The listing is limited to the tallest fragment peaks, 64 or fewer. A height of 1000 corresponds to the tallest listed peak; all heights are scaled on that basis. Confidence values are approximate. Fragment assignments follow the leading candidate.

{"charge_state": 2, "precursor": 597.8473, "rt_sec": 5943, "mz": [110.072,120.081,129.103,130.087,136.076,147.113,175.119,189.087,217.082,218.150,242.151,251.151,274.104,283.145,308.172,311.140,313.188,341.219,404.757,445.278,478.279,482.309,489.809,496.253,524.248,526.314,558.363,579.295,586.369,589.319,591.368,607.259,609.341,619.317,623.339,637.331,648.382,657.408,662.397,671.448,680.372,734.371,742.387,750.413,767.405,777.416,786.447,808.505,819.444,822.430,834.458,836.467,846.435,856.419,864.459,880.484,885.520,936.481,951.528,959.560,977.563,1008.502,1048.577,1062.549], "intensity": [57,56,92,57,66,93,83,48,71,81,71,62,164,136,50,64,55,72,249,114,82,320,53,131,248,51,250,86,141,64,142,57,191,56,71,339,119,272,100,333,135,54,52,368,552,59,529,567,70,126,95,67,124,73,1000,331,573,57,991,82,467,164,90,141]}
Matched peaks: {"147.113": "y1 +K", "218.150": "y2 +A", "445.278": "y4 +NL", "558.363": "y5 +I", "671.448": "y6 +L", "808.505": "y7 +H", "404.757": "y7++", "489.809": "y9++ +GI", "217.082": "b2 +SE", "274.104": "b3 +G", "524.248": "b5 +IH", "637.331": "b6 +L", "750.413": "b7 +I", "864.459": "b8 +N", "1048.577": "b10 +LA", "129.103": "y1-H2O", "130.087": "y1-NH3", "619.317": "b6-H2O", "189.087": "a2", "496.253": "a5", "836.467": "a8", "308.172": "int GIH", "341.219": "int LIN", "478.279": "int HLIN", "110.072": "H immonium"}
Proposed peptide: SEGIHLINLAK, 0.99
Mods: none; Formula: C53H91N15O16; Cleavages seen: 9 of 10; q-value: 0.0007; From protein: Small ribosomal subunit protein uS2 (Q8MPF7); Neutral mass: 1193.680 Da; Specificity: one end was not made by the enzyme

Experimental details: Organisms in this study: Homo sapiens and Toxoplasma gondii RH. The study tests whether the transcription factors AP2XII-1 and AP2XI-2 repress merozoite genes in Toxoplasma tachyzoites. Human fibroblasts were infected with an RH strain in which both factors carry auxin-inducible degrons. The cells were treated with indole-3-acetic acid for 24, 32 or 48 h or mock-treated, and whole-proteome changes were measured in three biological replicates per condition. The sample: strain: RH AP2XII-1 mAID / AP2XI-2 mAID; material: infected human foreskin fibroblast cells; genotype: AP2XII-1 and AP2XI-2 conditional double knockdown (auxin-inducible degron); treatment: indole-3-acetic acid (AP2 depletion); time: 48 h; medium: DMEM with 10% fetal bovine serum. The digesting enzyme was trypsin. Spectrometer: Q Exactive HF.